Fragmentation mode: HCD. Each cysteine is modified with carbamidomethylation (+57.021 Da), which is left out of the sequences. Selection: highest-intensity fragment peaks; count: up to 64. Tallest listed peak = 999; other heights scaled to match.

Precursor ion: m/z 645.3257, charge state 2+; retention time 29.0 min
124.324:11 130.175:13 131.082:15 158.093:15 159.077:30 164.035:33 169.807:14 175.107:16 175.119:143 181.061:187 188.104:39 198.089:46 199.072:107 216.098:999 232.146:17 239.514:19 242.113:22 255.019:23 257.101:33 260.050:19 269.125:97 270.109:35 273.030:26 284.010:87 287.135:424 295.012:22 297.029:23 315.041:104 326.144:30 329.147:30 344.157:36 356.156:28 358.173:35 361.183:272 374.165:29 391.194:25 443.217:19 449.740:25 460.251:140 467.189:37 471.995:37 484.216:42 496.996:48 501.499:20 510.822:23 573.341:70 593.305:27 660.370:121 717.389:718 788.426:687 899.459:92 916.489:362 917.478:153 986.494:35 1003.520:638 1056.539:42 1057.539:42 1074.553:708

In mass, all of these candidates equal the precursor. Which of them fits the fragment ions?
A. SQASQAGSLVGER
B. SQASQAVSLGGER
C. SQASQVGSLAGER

Best fit: A
The number of matched b and y ions is 14 for A, 11 for B and 10 for C.

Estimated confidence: 0.99
Assignments: AS-CO internal = 131.082, y1-NH3 = 158.093, AS internal = 159.077, y1 = 175.119, a2 = 188.104, b2-H2O = 198.089, b2-NH3 = 199.072, b2 = 216.098, b3-H2O = 269.125, b3-NH3 = 270.109, b3 = 287.135, y3-NH3 = 344.157, b4-H2O = 356.156, ASQA internal = 358.173, y3 = 361.183, b4 = 374.165, y9-H2O 2+ = 449.740, y4 = 460.251, b5-H2O = 484.216, y5 = 573.341, y6 = 660.370, y7 = 717.389, y8 = 788.426, y9-NH3 = 899.459, y9 = 916.489, b11 = 986.494, y10 = 1003.520, y11-H2O = 1056.539, y11-NH3 = 1057.539, y11 = 1074.553